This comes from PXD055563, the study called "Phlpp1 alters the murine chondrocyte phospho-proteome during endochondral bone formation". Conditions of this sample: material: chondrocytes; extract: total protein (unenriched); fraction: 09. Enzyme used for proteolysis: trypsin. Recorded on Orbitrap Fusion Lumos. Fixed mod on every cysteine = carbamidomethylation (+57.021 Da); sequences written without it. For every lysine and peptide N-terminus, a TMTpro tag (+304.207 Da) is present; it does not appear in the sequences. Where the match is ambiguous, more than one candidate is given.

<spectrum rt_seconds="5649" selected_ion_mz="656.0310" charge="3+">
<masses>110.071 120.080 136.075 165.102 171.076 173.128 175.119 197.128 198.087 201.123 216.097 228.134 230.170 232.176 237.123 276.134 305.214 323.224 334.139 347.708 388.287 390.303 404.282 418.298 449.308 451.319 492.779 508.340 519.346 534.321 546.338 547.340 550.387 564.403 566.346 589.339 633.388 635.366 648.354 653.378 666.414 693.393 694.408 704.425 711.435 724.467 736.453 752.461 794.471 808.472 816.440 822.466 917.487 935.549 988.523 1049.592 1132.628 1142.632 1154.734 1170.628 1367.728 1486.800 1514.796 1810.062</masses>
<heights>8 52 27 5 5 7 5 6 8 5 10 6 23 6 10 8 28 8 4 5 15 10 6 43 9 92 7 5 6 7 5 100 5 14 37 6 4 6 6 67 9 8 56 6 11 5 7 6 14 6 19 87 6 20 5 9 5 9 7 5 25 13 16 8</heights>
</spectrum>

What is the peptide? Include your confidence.
IEFQLNTYSDK
Posterior probability: 99%
Next best: none close

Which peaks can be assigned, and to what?
120.080 -> immonium F; 136.075 -> immonium Y; 198.087 -> internal NT-H2O; 216.097 -> internal NT; 228.134 -> internal LN; 276.134 -> internal FQ; 305.214 -> tag ion; 390.303 -> a1; 418.298 -> b1; 451.319 -> y1; 519.346 -> a2; 547.340 -> b2; 566.346 -> y2; 635.366 -> y3-H2O; 653.378 -> y3; 666.414 -> a3; 694.408 -> b3; 794.471 -> a4; 816.440 -> y4; 822.466 -> b4; 917.487 -> y5; 935.549 -> b5; 1049.592 -> b6; 1132.628 -> b7-H2O

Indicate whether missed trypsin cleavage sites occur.
No.

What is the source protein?
Matrilin-3 (Matn3, O35701), residues 128 to 138.

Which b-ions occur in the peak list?
b1, b2, b3, b4, b5 and b6.

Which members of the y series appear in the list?
y1, y2, y3, y4 and y5.